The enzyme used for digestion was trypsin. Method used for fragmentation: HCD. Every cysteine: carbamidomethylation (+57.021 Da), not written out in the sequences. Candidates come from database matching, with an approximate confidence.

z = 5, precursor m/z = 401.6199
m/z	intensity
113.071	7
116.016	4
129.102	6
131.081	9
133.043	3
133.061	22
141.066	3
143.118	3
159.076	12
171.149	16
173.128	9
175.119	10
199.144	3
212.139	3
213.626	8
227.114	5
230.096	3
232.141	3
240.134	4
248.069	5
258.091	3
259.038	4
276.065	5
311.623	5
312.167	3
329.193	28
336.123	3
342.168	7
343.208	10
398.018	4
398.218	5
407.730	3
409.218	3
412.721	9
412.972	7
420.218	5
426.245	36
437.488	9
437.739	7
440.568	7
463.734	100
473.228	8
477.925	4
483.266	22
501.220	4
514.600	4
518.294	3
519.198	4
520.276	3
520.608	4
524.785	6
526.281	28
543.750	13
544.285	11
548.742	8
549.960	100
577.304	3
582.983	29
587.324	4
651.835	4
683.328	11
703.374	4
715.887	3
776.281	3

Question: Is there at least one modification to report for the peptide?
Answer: No, none.

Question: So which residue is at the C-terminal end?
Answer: Arginine, written R.

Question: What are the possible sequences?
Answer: GTVVAEKDRPHEGTRPVR (99%)

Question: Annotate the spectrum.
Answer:
| m/z | ion |
|---|---|
| 549.960 | y14³⁺ |
| 582.983 | y15³⁺ |
| 526.281 | y13³⁺ |
| 483.266 | y12³⁺ |
| 159.076 | b2 |
| 175.119 | y1 |
| 343.208 | y6²⁺ |
| 131.081 | a2 |
| 524.785 | y9²⁺ |
| 398.218 | prec-NH3⁵⁺ |
| 398.018 | prec-H2O⁵⁺ |
| 240.134 | b3-H2O |
| 715.887 | y12-NH3²⁺ |
| 141.066 | b2-H2O |
| 407.730 | y7²⁺ |

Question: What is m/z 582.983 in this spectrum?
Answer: You are looking at y15³⁺ at m/z 582.983, which corresponds to the last 15 residues (VAEKDRPHEGTRPVR), charge 3+.

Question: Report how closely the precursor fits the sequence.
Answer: The calculated value is m/z 401.6205, and the resulting error is -1.5 ppm.

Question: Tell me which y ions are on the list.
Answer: y1, y6, y7, y9, y12, y13, y14 and y15.